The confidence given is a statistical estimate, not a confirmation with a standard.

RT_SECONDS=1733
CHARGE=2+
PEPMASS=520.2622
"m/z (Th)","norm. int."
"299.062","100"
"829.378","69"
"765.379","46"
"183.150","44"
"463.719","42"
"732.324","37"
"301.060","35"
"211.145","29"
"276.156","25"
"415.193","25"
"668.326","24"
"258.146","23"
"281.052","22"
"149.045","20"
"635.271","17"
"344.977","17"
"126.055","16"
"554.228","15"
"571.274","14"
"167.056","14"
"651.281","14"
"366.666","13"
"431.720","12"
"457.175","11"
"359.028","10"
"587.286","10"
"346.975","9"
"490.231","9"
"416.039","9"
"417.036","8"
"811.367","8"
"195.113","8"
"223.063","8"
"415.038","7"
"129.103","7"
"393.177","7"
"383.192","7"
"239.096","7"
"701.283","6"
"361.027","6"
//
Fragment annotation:
m/z 276.156: y2
m/z 635.271: y5
m/z 732.324: y6
m/z 366.666: y6^2
m/z 829.378: y7
m/z 415.193: y7^2
m/z 463.719: y8^2
m/z 211.145: b2
m/z 129.103: y1-18
m/z 258.146: y2-18
m/z 571.274: y5-64
m/z 668.326: y6-64
m/z 765.379: y7-64
m/z 811.367: y7-18
m/z 383.192: y7-64^2
m/z 431.720: y8-64^2
m/z 183.150: a2
m/z 195.113: int. PP
m/z 457.175: int. PPM[Oxidation]D
m/z 554.228: int. PPPM[Oxidation]D
m/z 651.281: int. PPPPM[Oxidation]D
Proposed sequence: IPPPPM[Oxidation]DEK
Conf.: 0.99
Protein match: Phosphoglycerate mutase 2 (PGAM2, P15259)
Taxon: Homo sapiens
Neutral mass: 1038.510 Da

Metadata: Source species: Homo sapiens. Fragmented using HCD.